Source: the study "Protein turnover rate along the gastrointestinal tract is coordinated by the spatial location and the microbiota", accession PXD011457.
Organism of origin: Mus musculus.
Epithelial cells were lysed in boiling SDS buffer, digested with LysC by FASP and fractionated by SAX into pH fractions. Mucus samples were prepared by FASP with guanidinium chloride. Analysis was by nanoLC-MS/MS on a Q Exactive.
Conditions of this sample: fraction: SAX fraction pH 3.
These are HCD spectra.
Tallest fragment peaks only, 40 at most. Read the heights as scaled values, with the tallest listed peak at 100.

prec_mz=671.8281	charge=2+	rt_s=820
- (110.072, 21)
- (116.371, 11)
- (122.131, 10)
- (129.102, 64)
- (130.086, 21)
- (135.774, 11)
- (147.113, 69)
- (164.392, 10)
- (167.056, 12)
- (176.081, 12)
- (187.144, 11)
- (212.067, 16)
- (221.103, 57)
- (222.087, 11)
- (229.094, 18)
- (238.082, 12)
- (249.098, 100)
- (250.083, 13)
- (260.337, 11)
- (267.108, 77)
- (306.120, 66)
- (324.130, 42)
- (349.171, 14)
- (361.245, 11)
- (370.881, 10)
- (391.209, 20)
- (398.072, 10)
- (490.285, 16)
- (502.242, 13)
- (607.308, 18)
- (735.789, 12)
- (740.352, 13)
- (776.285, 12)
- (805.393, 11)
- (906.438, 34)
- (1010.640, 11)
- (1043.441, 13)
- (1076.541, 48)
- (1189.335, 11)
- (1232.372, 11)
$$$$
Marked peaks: y1 147.113, y3 361.245, y4 490.285, y7 805.393, y8 906.438, y10 1076.541, y11++ 607.308, b2 267.108, b3 324.130, y1-H2O 129.102, y1-NH3 130.086, b2-H2O 249.098, b3-H2O 306.120, imm H 110.072
Suggested sequence: EHGLTEGEETIK - firm
PTMs: none
Calculated monoisotopic mass: 1341.6412 Da
Error: +0.3 ppm
Residues whose order the peaks leave open: E6-E8, T10-I11